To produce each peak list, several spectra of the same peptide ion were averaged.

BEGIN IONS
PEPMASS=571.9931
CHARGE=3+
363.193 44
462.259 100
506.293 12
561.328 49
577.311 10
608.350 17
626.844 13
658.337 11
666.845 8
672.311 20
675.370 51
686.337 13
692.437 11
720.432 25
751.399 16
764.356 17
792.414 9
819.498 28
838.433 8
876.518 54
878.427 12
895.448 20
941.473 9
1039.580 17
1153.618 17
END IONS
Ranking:
1) LVGLHSLVGYNVVTSR (confidence 99%)
Formula: C77H128N22O22 | Monoisotopic mass: 1712.9574 Da | Bonds covered: 8 of 15
Identified fragments: 363.193 -> y3 | 462.259 -> y4 | 561.328 -> y5 | 675.370 -> y6 | 838.433 -> y7 | 895.448 -> y8 | 751.399 -> y14 2+ | 720.432 -> b7 | 819.498 -> b8 | 876.518 -> b9 | 1039.580 -> b10 | 1153.618 -> b11 | 577.311 -> b11 2+ | 626.844 -> b12 2+ | 658.337 -> y6-NH3 | 878.427 -> y8-NH3 | 792.414 -> y15-NH3 2+ | 692.437 -> a7

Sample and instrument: The sample was taken from Zea mays. MS/MS fragmentation: CID.